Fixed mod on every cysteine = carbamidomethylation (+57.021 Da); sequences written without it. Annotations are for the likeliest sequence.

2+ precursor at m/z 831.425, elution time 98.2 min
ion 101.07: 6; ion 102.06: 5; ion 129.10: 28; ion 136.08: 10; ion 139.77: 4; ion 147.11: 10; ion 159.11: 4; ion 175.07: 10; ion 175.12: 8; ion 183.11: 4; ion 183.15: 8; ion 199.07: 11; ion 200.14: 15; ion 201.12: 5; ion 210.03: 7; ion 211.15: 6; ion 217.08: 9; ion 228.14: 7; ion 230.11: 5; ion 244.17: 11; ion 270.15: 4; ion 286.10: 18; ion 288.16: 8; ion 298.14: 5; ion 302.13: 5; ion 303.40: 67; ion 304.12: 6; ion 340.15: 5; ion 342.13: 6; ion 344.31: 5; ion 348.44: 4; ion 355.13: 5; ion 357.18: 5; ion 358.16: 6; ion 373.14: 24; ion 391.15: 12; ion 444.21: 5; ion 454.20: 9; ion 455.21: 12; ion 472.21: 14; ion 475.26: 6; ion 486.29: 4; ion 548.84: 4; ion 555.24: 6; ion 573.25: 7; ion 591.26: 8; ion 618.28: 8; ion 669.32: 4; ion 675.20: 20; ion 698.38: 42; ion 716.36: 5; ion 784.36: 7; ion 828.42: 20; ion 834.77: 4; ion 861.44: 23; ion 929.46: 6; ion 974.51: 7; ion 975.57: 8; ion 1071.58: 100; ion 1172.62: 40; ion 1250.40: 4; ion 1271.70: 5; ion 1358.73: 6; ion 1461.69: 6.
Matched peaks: 147.11 y1; 244.17 y2; 486.29 y4; 698.38 y6; 861.44 y7; 1071.58 y9; 1172.62 y10; 1271.70 y11; 1358.73 y12; 175.07 b2; 304.12 b3; 391.15 b4; 591.26 b6; 129.10 y1-18; 286.10 b3-18; 373.14 b4-18; 472.21 b5-18; 573.25 b6-18; 183.11 internal-VT-18; 183.15 internal-PI-28; 199.07 internal-SE-18; 201.12 internal-VT; 211.15 internal-PI; 217.08 internal-SE; 270.15 internal-SVT-18; 288.16 internal-SVT; 340.15 internal-DEL-18; 342.13 internal-PDE; 358.16 internal-DEL; 455.21 internal-PDEL; 475.26 internal-TPIY; 102.06 imm(E); 136.08 imm(Y)
Match: SSESVTPIYPDELPK
Match confidence: secure
Modifications: none
Molecular formula: C74H116N16O27
Calculated mass: 1660.8196 Da
Intensity explained: 63%
Protein's organism: Drosophila melanogaster
Measured neutral mass: 1660.835 Da
Stretches of unproven order: P7-I8, P10-D11, E12-L13

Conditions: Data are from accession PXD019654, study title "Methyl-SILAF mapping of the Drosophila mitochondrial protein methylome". Biological source: Drosophila melanogaster. Digested with trypsin. Fragmentation method: HCD.